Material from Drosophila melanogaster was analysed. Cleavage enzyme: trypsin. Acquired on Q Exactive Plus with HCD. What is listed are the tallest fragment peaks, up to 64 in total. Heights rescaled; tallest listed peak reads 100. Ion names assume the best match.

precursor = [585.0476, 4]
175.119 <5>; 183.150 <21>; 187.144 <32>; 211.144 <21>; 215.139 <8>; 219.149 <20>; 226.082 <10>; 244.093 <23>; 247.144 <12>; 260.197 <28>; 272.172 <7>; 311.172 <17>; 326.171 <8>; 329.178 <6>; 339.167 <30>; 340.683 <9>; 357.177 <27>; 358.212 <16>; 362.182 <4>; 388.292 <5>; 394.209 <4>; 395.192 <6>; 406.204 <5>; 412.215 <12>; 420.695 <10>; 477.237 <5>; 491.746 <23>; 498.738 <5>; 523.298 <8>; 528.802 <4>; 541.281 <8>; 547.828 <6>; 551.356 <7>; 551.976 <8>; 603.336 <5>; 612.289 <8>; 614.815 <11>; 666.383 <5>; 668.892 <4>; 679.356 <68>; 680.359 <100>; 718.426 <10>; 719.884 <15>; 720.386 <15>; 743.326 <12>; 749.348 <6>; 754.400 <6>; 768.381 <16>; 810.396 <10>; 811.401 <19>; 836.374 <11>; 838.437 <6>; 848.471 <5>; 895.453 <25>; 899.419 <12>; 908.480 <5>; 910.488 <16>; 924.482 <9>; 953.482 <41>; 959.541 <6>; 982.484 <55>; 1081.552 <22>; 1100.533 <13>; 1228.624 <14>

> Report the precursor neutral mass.
The neutral mass is 2336.161 Da, from (m/z − 1.00728) × 4.

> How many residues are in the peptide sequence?
It contains 21 residues.

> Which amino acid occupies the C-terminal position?
Lysine (K)

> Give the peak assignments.
260.20 = y2 | 388.29 = y3 | 551.36 = y4 | 666.38 = y5 | 838.44 = y7 | 895.45 = y8 | 982.48 = y9 | 491.75 = y9 2+ | 1081.55 = y10 | 541.28 = y10 2+ | 1228.62 = y11 | 614.82 = y11 2+ | 719.88 = y13 2+ | 768.38 = b7 | 899.42 = b8 | 498.74 = b9 2+ | 358.21 = internal PLF | 720.39 = y13 2+ isotope

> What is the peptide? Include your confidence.
- GVAFHQQMPLFVSGGDDYKIK	99%